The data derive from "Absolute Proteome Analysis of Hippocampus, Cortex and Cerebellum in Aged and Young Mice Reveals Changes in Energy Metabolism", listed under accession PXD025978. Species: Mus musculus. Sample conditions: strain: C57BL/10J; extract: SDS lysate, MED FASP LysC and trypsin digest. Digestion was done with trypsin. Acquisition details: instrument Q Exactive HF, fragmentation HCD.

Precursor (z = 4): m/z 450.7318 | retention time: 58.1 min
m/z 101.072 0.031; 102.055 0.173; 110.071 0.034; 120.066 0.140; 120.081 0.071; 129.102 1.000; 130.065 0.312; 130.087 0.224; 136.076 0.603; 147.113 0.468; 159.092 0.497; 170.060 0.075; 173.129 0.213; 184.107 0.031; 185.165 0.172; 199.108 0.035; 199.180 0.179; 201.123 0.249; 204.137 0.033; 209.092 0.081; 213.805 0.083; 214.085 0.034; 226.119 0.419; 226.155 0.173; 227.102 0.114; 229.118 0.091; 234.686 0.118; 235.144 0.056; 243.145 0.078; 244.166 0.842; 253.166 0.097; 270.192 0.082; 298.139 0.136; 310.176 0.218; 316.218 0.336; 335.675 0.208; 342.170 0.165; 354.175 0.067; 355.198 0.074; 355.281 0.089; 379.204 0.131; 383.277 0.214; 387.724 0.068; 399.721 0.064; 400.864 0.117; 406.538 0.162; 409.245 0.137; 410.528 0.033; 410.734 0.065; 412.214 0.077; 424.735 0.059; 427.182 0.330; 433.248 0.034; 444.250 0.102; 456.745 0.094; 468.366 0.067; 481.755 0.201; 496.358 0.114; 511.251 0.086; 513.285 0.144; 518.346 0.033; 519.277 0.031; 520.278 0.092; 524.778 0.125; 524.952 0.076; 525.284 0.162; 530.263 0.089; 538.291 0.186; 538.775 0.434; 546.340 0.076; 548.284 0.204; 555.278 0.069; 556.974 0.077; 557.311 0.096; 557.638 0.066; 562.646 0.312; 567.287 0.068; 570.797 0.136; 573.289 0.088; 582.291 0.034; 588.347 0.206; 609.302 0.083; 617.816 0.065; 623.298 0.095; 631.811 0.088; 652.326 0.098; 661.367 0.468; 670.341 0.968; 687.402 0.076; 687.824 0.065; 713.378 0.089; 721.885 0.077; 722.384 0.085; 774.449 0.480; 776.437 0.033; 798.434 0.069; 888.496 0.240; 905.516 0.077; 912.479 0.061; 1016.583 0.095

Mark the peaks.
- y1 +K, 147.11
- y2 +Y, 310.18
- y3 +V, 409.25
- y4 +E, 538.29
- b2 +LR, 270.19
- b7(2+), 424.74
- b8(2+) +N, 481.76
- b9(2+) +N, 538.78
- b10(2+) +W, 631.81
- y1-H2O, 129.10
- y1-NH3, 130.09
- y4-H2O, 520.28
- y5-NH3(2+), 354.18
- b2-NH3, 253.17
- b9-NH3(2+), 530.26
- b10-NH3(2+), 623.30
- b11-NH3(2+), 687.82
- E immonium, 102.06
- F immonium, 120.08
- Y immonium, 136.08
- W immonium, 159.09

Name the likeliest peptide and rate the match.
LRGRSFMNNWEVYK (high, 99%)
Likely also present: LLRIYDLNKPEAEPK (4+, m/z 450.51): y2 244.17, b3 383.28, b4 496.36, y5 573.29, y6 670.34, b6 774.45, y7 798.43, y8 912.48